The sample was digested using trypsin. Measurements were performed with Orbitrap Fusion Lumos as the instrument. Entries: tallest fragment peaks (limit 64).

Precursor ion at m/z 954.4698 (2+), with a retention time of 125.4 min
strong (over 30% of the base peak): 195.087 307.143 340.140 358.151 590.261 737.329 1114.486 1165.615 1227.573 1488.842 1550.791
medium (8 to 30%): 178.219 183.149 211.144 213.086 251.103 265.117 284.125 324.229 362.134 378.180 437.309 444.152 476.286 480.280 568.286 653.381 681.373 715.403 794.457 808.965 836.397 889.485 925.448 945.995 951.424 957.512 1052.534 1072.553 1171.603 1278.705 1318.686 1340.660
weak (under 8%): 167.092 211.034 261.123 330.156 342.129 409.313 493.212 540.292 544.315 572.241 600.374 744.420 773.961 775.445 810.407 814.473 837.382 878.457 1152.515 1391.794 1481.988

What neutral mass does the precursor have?
M = (m/z − 1.00728) × 2 = 1906.925 Da.

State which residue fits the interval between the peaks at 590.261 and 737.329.
It works out to 147.068, which fits phenylalanine (F) (residue mass 147.068).

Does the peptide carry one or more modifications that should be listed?
Yes, modified as follows: carbamidomethylation on C15.

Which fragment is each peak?
167.092 a2
183.149 internal-PL-CO
195.087 b2
211.144 internal-PL
213.086 internal-PD
261.123 internal-YP
284.125 internal-PDA
307.143 y2
324.229 internal-PLI
330.156 a3
340.140 b3-H2O
358.151 b3
378.180 y3
437.309 internal-PLII
444.152 internal-PDAC(+57.02)
493.212 y4
540.292 a5
568.286 b5
590.261 y5
600.374 internal-PLIIY
653.381 a6
681.373 b6
715.403 internal-PLIIYD
737.329 y6
794.457 b7
836.397 y7
951.424 y8
957.512 b8
1072.553 b9
1114.486 y9
1171.603 b10
1227.573 y10
1318.686 b11
1340.660 y11
1550.791 y13

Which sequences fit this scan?
HGYPLIIYDVFPDAC(+57.02)K (99%)

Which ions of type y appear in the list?
y2, y3, y4, y5, y6, y7, y8, y9, y10, y11 and y13.